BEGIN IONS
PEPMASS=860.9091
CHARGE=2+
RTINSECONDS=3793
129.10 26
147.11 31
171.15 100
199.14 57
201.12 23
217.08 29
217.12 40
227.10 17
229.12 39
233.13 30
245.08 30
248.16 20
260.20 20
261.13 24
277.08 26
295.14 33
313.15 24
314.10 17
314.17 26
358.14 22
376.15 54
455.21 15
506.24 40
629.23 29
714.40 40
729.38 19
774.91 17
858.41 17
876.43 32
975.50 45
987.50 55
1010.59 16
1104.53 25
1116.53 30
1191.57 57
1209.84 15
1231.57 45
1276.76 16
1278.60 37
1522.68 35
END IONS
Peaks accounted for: 129.10: y1-H2O; 147.11: y1; 171.15: a2; 199.14: b2; 217.08: internal-ES; 245.08: internal-DE; 248.16: y2; 314.17: b3; 506.24: y4; 729.38: y6-H2O; 858.41: y7-H2O; 876.43: y7; 975.50: y8; 1104.53: y9; 1191.57: y10; 1278.60: y11; 1522.68: y13
Peptide: VVDESSEVEQIEETK - almost certain, 99%
Modifications: none
Precursor error: -0.8 ppm
Matched intensity: 49%
Cleavages seen: 10 of 14
From protein: Si:ch211-243g18.2 (si:ch211-243g18.2, A0A671XZM5)
Precursor neutral mass: 1719.804 Da
Residues the ladder does not order: E9-I11
Probable co-eluting peptide: VEM[+15.9949]IDEGSEPEEVIK, charge 2, m/z 860.40; its peaks: 229.12: b2; 260.20: y2; 376.15: b3; 714.40: y6; 987.50: y9; 1116.53: y10; 1231.57: y11

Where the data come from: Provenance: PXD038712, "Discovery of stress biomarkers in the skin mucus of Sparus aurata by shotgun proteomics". The sample was taken from Sparus aurata. Recorded for this sample: material: skin mucus; treatment: hypoxia. The enzyme used for digestion was trypsin. Instrument for these spectra: Q Exactive.